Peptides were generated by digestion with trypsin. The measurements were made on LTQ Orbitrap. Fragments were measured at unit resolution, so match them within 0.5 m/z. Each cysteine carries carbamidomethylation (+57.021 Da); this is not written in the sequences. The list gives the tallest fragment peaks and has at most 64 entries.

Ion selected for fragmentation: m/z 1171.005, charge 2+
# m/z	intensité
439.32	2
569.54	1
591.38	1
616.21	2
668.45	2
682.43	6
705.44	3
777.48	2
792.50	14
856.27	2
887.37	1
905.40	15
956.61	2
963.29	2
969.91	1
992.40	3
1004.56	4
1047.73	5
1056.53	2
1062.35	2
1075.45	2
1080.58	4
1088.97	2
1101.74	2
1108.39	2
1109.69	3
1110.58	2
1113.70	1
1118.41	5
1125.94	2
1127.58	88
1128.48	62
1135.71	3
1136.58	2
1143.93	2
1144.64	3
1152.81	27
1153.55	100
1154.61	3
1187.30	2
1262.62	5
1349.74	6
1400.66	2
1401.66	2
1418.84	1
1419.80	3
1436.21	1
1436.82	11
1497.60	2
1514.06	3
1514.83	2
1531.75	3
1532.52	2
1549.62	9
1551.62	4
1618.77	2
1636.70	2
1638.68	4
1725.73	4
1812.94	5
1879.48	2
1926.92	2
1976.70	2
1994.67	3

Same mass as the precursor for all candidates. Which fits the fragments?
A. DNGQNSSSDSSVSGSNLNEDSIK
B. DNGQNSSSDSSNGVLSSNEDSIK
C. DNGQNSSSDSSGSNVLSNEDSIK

Choice C (DNGQNSSSDSSGSNVLSNEDSIK). Matched b and y ions: 18 for A, 20 for B and 23 for C.

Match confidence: secure
Fragment assignments:
y8 or b9	905.40
y7	792.50
y14	1436.82
b16	1549.62
y13	1349.74
y12	1262.62
y18	1812.94
y15	1551.62
y9	1004.56
y16	1638.68
y17	1725.73
b16-H2O	1531.75
b20	1994.67
b10	992.40
y6	705.44
y14-NH3	1419.80
y21++	1056.53
b11-NH3	1062.35
b17	1636.70